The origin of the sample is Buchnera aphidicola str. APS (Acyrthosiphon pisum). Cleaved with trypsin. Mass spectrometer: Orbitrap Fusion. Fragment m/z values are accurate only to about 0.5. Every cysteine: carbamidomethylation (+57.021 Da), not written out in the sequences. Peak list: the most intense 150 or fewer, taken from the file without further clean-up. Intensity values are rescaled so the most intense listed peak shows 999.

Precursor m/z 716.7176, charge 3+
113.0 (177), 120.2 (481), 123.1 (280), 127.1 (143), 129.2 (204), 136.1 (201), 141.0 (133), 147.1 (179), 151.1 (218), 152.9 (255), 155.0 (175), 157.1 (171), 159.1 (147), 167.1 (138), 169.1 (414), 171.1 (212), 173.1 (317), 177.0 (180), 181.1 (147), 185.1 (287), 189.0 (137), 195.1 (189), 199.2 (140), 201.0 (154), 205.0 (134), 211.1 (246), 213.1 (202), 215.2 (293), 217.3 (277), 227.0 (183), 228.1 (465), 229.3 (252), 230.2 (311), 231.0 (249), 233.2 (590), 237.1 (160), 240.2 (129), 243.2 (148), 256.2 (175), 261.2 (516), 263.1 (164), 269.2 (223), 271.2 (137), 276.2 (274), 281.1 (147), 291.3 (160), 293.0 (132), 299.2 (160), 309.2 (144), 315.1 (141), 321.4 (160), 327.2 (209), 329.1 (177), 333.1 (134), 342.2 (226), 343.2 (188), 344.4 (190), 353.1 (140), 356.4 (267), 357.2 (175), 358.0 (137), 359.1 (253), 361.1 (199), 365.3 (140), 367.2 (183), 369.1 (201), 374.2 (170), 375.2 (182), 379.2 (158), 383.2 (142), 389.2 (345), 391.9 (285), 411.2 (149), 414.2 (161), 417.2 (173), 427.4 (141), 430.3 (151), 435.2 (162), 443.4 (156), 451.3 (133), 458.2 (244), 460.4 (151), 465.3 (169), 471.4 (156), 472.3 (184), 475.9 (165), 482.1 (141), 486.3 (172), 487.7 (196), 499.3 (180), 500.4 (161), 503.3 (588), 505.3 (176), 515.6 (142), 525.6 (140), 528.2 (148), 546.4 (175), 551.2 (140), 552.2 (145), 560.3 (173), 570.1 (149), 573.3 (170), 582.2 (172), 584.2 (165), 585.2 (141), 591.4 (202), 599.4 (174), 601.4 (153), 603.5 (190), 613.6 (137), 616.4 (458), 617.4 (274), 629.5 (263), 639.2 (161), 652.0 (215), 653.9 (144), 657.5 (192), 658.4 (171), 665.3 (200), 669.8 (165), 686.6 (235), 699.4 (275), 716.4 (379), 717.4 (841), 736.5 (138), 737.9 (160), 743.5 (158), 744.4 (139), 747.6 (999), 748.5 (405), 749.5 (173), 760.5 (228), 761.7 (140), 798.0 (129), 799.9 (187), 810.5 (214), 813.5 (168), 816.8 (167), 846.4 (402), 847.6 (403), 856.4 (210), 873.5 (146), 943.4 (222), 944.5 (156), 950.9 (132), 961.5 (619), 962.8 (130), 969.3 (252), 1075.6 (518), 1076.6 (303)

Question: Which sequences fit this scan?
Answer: FILNQSGISLNDVMINLEK
Conf.: 99%

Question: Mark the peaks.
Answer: y6 747.6, y8 961.5, a2 233.2, y4 503.3, y9 1075.6, b2 261.2, F immonium 120.2, y5 616.4, y6 iso1 748.5, y7 846.4, y3 389.2, y9 iso1 1076.6, y2 276.2, b7 760.5, b12²⁺ 652.0, y1-H2O 129.2, y1 147.1, b5-NH3 or y5-NH3 599.4, b3 374.2, b8 873.5, b7 iso1 761.7

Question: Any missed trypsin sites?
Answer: No missed sites.